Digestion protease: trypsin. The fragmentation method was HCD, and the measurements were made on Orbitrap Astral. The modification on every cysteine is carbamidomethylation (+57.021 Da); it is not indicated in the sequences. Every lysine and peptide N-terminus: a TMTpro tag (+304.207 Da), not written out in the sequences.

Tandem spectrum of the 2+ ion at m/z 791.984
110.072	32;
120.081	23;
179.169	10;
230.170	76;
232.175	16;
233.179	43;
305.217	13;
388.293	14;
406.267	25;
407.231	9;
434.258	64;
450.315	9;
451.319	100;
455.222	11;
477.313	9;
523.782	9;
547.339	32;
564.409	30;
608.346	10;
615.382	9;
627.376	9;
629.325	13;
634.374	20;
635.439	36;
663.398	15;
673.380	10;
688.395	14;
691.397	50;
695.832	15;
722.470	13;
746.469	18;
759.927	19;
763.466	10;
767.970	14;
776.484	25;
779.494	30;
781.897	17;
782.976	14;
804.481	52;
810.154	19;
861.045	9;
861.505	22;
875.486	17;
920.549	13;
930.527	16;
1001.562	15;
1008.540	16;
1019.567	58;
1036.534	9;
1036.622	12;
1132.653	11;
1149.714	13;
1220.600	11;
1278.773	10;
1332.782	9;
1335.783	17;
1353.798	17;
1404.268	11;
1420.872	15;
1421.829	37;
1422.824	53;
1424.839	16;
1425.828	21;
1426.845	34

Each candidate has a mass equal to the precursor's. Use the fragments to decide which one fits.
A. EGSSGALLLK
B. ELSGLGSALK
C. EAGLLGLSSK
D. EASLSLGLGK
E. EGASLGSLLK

Option B, ELSGLGSALK. How many b and y ions does each candidate match? 6 for A, 15 for B, 4 for C, 4 for D and 6 for E.

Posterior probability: 0.99
Labelled peaks:
305.217 tag ion
406.267 a1
434.258 b1
451.319 y1
547.339 b2
564.409 y2
634.374 b3
635.439 y3
663.398 a4
673.380 b4-H2O
691.397 b4
722.470 y4
776.484 a5
779.494 y5
782.976 precursor-H2O++
804.481 b5
861.505 b6
930.527 b7-H2O
1001.562 b8-H2O
1019.567 b8
1036.622 y8
1132.653 b9
1149.714 y9